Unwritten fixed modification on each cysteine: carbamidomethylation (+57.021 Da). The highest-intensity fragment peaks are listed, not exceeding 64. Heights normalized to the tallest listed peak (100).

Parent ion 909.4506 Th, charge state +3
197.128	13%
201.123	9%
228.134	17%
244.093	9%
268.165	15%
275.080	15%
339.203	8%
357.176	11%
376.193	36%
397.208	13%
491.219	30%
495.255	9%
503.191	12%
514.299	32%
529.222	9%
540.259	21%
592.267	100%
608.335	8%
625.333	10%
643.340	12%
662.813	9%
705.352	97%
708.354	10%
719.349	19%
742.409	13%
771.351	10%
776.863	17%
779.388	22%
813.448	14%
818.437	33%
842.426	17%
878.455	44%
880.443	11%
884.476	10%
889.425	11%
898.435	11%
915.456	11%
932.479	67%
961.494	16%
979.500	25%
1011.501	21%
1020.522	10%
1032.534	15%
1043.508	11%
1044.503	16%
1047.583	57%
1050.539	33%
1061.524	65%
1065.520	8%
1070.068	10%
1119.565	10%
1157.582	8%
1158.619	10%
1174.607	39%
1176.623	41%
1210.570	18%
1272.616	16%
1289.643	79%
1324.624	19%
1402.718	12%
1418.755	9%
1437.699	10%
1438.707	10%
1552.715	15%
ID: VAMTHPAAVTACNLDLENLITDSNR (confident, 99%)
Modified residues: only the fixed ones
Molecular formula: C113H188N34O40S2
Theoretical neutral mass: 2725.3163 Da
Share of listed intensity explained: 74%
Bonds covered: 17 of 24
Source protein: Coatomer subunit gamma (A0A7M7PXV6)
Observed mass: 2725.330 Da
Order not fixed by the main ion series: V1-H5, P6-A7, S23-R25
Explained peaks: y3 +SNR 376.193 | y4 +D 491.219 | y5 +T 592.267 | y6 +I 705.352 | y7 +L 818.437 | y8 +N 932.479 | y9 +E 1061.524 | y10 +L 1174.607 | y11 +D 1289.643 | y12 +L 1402.718 | b5 540.259 | b7 +PA 708.354 | b8 +A 779.388 | b9 +V 878.455 | b10 +T 979.500 | b11 +A 1050.539 | b12 +C 1210.570 | b13 +N 1324.624 | b13++ 662.813 | b14 +L 1437.699 | b14++ 719.349 | b15 +D 1552.715 | b15++ 776.863 | b19++ 1011.501 | y8-NH3 915.456 | y9-H2O 1043.508 | y9-NH3 1044.503 | y10-NH3 1157.582 | y11-NH3 1272.616 | b10-H2O 961.494 | b11-H2O 1032.534 | b17-NH3++ 889.425 | int(VT) 201.123 | int(NL) 228.134 | int(EN) 244.093 | int(CN) 275.080 | int(PAAV) 339.203 | int(LEN) 357.176 | int(CNLD) 503.191 | b14 13C 1438.707
Likely interfering peptide: VGDQEIEPTQILNFSK [z=2] - y4 495.255 | b5 529.222 | b7 771.351 | y9 1047.583 | y10 1176.623 | y12 1418.755

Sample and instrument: The sample was taken from Nasonia vitripennis. The proteins had been digested by trypsin. Acquired on Q Exactive HF.